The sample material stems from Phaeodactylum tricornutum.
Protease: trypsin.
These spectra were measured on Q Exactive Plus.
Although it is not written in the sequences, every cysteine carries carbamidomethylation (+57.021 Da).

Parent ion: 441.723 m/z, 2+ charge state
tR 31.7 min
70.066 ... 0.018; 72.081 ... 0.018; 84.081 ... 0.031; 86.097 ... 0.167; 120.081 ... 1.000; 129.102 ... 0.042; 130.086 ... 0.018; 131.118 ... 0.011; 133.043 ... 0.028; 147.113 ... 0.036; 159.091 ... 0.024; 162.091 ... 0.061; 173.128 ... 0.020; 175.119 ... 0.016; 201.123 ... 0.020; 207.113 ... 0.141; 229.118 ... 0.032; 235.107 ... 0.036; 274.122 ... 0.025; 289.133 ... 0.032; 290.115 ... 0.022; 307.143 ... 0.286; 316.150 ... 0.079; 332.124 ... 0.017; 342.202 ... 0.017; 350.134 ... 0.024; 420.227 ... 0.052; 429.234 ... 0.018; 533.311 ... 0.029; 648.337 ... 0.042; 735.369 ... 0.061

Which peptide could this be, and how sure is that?
FSDLICK
ID confidence: 0.99

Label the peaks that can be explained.
Imm-K-NH3 at 84.081 | Imm-L/I at 86.097 | Imm-F at 120.081 | y1-H2O at 129.102 | y1-NH3 at 130.086 | Imm-C(cam) at 133.043 | y1 at 147.113 | int(DL-CO) at 201.123 | a2 at 207.113 | int(DL) at 229.118 | b2 at 235.107 | int(IC) at 274.122 | y2-H2O at 289.133 | y2-NH3 at 290.115 | y2 at 307.143 | int(SDL) at 316.150 | b3-H2O at 332.124 | int(DLI) at 342.202 | b3 at 350.134 | y3 at 420.227 | int(SDLI) at 429.234 | y4 at 533.311 | y5 at 648.337 | y6 at 735.369

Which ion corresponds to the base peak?
The signal at m/z 120.081 is annotated Imm-F: the immonium ion of phenylalanine.

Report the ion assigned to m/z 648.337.
The signal at m/z 648.337 is annotated y5: the last 5 residues (DLICK), charge 1+.

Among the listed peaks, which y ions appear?
y1, y2, y3, y4, y5 and y6.